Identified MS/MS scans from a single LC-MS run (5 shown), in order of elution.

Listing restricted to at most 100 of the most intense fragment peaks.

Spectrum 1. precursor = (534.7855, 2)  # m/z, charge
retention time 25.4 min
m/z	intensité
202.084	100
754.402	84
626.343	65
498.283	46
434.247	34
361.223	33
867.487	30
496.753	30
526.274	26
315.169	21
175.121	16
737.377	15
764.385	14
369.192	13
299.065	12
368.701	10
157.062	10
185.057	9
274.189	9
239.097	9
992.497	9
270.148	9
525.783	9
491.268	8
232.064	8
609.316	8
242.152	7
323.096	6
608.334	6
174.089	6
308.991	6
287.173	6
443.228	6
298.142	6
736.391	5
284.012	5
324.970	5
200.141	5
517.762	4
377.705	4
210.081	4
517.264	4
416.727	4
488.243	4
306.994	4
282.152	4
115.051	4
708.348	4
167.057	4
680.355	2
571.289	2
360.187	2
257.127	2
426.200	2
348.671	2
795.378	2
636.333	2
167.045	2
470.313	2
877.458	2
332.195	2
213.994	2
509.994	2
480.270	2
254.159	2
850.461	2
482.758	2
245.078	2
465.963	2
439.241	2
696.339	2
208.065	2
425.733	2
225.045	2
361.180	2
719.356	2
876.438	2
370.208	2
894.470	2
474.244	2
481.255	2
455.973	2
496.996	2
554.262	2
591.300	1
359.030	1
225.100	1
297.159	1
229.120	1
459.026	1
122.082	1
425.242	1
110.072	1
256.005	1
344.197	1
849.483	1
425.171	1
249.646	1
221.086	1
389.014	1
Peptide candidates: {"SNIQQHSVR": "secure"}
Molecular formula: C43H73N17O15; Error: +8.6 ppm; Intensity explained: 74%; Protein: Disintegrin and metalloproteinase domain-containing protein 17 (ADAM17, P78536); Position in protein: 48-56; Taxon: Homo sapiens; Neutral mass: 1067.556 Da
Annotated peaks:
- imm H, 110.072
- a2, 174.089
- y1, 175.121
- b2-NH3, 185.057
- b2, 202.084
- internal HS, 225.100
- internal IQ, 242.152
- y4²⁺, 249.646
- internal QQ, 257.127
- y2, 274.189
- a3, 287.173
- b3-H2O, 297.159
- b3-NH3, 298.142
- b3, 315.169
- y3-NH3, 344.197
- y3, 361.223
- y6-H2O²⁺, 368.701
- y6-NH3²⁺, 369.192
- y6²⁺, 377.705
- y7-H2O²⁺, 425.242
- y7-NH3²⁺, 425.733
- b4-NH3, 426.200
- y7²⁺, 434.247
- b4, 443.228
- y4-H2O, 480.270
- y4-NH3, 481.255
- y8-NH3²⁺, 482.758
- y8²⁺, 491.268
- y4, 498.283
- p-H2O²⁺, 525.783
- p-NH3²⁺, 526.274
- b5-NH3, 554.262
- b5, 571.289
- y5-H2O, 608.334
- y5-NH3, 609.316
- y5, 626.343
- a6, 680.355
- b6, 708.348
- y6-H2O, 736.391
- y6-NH3, 737.377
- y6, 754.402
- b7, 795.378
- y7-H2O, 849.483
- y7-NH3, 850.461
- y7, 867.487
- b8-H2O, 876.438

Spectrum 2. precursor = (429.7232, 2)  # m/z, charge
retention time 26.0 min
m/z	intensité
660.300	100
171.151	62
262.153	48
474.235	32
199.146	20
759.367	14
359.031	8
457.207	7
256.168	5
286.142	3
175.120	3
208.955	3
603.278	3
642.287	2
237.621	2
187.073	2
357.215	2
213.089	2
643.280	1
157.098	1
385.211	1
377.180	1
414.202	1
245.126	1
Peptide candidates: {"VVGEPDSR": "secure"}
Molecular formula: C35H59N11O14; Error: +8.8 ppm; Intensity explained: 96%; Protein: Disintegrin and metalloproteinase domain-containing protein 17 (ADAM17, P78536); Position in protein: 119-126; Taxon: Homo sapiens; Neutral mass: 857.432 Da
Annotated peaks:
- internal VG, 157.098
- a2, 171.151
- y1, 175.120
- internal GE, 187.073
- b2, 199.146
- internal PD, 213.089
- y4²⁺, 237.621
- y2-NH3, 245.126
- b3, 256.168
- y2, 262.153
- internal VGE, 286.142
- a4, 357.215
- y3, 377.180
- b4, 385.211
- y4-NH3, 457.207
- y4, 474.235
- y5, 603.278
- y6-H2O, 642.287
- y6, 660.300
- y7, 759.367

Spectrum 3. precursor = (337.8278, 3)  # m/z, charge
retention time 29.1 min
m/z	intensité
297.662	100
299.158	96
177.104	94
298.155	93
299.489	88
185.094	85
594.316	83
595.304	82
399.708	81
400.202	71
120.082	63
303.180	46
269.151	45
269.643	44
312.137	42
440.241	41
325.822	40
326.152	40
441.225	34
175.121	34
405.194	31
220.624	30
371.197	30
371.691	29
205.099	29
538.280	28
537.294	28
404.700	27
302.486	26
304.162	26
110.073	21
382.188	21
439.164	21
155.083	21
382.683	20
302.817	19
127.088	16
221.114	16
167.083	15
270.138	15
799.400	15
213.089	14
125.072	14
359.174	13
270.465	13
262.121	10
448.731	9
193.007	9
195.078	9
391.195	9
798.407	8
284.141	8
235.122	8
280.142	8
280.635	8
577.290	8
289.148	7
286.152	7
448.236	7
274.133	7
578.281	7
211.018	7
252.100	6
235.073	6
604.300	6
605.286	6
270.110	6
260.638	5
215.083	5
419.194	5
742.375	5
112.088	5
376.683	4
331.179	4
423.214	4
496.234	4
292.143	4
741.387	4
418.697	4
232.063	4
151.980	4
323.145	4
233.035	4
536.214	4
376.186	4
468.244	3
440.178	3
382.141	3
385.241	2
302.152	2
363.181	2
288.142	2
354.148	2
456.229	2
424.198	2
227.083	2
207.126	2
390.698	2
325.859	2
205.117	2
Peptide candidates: {"DPGFGPHQ(deam)R": "probable", "DPGFGPHQR with an M+1 precursor": "outside chance"}
The 1 Da shift has two readings: isotope or deamidation.
Molecular formula: C44H62N14O14; Error: +4.5 ppm; Intensity explained: 39%; Protein: Disintegrin and metalloproteinase domain-containing protein 17 (ADAM17, P78536); Position in protein: 23-31; Taxon: Homo sapiens; Neutral mass: 1010.462 Da
Annotated peaks (best match):
- imm H, 110.073
- imm R-NH3, 112.088
- imm F, 120.082
- y1, 175.121
- a2, 185.094
- b2-H2O, 195.078
- b2, 213.089
- y3²⁺, 221.114
- b3-H2O, 252.100
- internal GFG, 262.121
- y4²⁺, 269.643
- b3, 270.110
- y2-H2O, 286.152
- internal GPH, 292.143
- y5²⁺, 298.155
- y8³⁺, 299.489
- internal PGF, 302.152
- y2, 304.162
- internal PGFG, 359.174
- y6-NH3²⁺, 363.181
- y6²⁺, 371.691
- y7²⁺, 400.202
- y3-H2O, 423.214
- y3-NH3, 424.198
- y3, 441.225
- y8²⁺, 448.731
- internal PGFGP, 456.229
- y4, 538.280
- y5-NH3, 578.281
- y5, 595.304
- y6, 742.375
- y7, 799.400

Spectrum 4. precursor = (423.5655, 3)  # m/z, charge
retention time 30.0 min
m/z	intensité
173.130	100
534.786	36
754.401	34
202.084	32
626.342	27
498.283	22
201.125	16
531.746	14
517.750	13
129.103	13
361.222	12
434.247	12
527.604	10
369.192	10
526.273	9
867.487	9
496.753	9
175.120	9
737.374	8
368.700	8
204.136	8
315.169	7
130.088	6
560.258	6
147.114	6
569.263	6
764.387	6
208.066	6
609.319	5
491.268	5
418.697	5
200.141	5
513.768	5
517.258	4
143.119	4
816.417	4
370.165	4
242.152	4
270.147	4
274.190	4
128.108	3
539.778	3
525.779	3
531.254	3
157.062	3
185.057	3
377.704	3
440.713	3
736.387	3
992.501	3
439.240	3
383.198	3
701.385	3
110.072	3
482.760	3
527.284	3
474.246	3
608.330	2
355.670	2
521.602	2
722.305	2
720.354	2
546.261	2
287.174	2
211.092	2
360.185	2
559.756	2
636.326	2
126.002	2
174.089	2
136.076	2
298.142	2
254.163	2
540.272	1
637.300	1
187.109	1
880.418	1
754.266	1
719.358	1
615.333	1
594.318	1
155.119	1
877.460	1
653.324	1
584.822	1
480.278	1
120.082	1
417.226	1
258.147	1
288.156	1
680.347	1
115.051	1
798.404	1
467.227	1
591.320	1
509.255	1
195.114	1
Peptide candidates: {"SLSNIQQHSVR": "secure"}
Molecular formula: C52H89N19O18; Error: +9.0 ppm; Intensity explained: 64%; Protein: Disintegrin and metalloproteinase domain-containing protein 17 (ADAM17, P78536); Position in protein: 46-56; Taxon: Homo sapiens; Neutral mass: 1267.675 Da
Annotated peaks:
- imm H, 110.072
- a2, 173.130
- internal SN-CO, 174.089
- y1, 175.120
- internal SV, 187.109
- b2, 201.125
- internal SN, 202.084
- internal IQ, 242.152
- b3-H2O, 270.147
- y2, 274.190
- b3, 288.156
- internal LSN, 315.169
- y3, 361.222
- y6-H2O²⁺, 368.700
- y6-NH3²⁺, 369.192
- y6²⁺, 377.704
- y7²⁺, 434.247
- y8-NH3²⁺, 482.760
- y8²⁺, 491.268
- y4, 498.283
- y9-H2O²⁺, 525.779
- y9-NH3²⁺, 526.273
- y9²⁺, 534.786
- y5-H2O, 608.330
- y5-NH3, 609.319
- y5, 626.342
- y6-H2O, 736.387
- y6-NH3, 737.374
- y6, 754.401
- y7, 867.487

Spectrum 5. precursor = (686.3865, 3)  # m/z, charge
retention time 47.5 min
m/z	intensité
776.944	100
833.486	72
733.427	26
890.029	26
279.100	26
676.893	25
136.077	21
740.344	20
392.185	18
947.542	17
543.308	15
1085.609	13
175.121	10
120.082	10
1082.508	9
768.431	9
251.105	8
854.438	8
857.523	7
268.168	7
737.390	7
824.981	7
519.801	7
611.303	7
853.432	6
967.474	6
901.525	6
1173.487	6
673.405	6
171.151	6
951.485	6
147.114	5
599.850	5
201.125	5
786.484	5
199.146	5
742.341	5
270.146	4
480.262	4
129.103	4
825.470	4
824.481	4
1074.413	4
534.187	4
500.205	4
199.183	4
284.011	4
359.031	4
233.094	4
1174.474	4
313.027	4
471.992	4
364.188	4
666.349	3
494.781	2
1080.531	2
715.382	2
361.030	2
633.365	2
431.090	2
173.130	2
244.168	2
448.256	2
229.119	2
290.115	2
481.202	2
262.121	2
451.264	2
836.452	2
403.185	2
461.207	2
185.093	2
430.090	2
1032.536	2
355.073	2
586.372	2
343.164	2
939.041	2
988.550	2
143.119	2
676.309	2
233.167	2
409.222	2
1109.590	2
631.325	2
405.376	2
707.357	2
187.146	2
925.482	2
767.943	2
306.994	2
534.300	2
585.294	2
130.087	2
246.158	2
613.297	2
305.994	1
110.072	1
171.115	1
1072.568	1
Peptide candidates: {"YDILSLSNIQQHSVRKR": "secure"}
Molecular formula: C89H149N29O27; Error: +9.7 ppm; Intensity explained: 53%; Protein: Disintegrin and metalloproteinase domain-containing protein 17 (ADAM17, P78536); Position in protein: 42-58; Taxon: Homo sapiens; Neutral mass: 2056.138 Da
Annotated peaks:
- imm H, 110.072
- imm Y, 136.077
- internal LS-CO, 173.130
- y1, 175.121
- internal LS, 201.125
- internal DI, 229.119
- a2, 251.105
- b2, 279.100
- a3, 364.188
- b3, 392.185
- y8²⁺, 519.801
- y10²⁺, 633.365
- y12²⁺, 733.427
- y13-H2O²⁺, 767.943
- y13-NH3²⁺, 768.431
- y13²⁺, 776.944
- y14-H2O²⁺, 824.481
- y14-H2O²⁺+i, 824.981
- y14²⁺, 833.486
- y15²⁺, 890.029
- y16²⁺, 947.542

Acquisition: Species: Homo sapiens. Fragmentation method: HCD.